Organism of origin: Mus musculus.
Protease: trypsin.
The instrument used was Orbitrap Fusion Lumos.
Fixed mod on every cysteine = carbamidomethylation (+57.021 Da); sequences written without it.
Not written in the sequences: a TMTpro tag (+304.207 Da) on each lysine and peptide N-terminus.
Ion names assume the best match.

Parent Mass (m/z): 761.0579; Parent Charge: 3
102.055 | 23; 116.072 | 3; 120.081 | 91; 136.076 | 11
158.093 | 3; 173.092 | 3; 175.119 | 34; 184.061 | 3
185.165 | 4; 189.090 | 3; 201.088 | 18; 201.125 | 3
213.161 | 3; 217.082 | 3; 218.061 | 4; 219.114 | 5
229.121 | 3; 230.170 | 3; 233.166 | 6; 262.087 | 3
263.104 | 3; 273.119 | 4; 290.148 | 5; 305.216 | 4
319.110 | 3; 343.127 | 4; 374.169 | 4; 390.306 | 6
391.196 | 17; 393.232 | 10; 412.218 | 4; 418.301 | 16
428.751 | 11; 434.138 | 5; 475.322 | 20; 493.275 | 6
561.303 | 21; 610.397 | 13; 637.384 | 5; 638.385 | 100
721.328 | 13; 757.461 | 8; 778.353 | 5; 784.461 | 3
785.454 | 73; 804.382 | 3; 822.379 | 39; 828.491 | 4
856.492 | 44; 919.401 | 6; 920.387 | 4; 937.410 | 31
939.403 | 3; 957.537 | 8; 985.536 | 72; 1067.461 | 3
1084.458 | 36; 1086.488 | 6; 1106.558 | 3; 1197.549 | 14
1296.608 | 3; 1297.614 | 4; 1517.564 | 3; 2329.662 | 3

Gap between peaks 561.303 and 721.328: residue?
Observed difference: 160.025. Matching residue: cysteine (C) with carbamidomethylation. Residue mass: 160.031.

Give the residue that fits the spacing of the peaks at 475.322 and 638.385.
The two peaks differ by 163.063; this matches tyrosine (Y), residue mass 163.063.

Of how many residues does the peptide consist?
The peptide has 17 residues.

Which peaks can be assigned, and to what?
102.06,immonium E
120.08,immonium F
136.08,immonium Y
158.09,y1-NH3
173.09,AE-CO internal
175.12,y1
185.17,VL-CO internal
201.09,AE internal
201.13,EV-CO internal
213.16,VL internal
217.08,DT internal
218.06,CG internal
219.11,FA internal
229.12,EV internal
262.09,TC internal
263.10,FD internal
273.12,y2-NH3
290.15,y2
305.22,tag ion
319.11,TCG internal
374.17,y3-NH3
390.31,a1
391.20,y3
418.30,b1
434.14,DTCG internal
475.32,b2
561.30,y5
610.40,a3
638.39,b3
721.33,y6
757.46,a4
785.45,b4
822.38,y7
828.49,a5
856.49,b5
919.40,y8-H2O
920.39,y8-NH3
937.41,y8
957.54,a6
985.54,b6
1067.46,y9-NH3
1197.55,y10

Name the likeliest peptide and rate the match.
LGYFAEVLFDTCGITDR
Posterior probability: 0.99
Alternatives: none found

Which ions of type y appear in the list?
y1, y2, y3, y5, y6, y7, y8 and y10.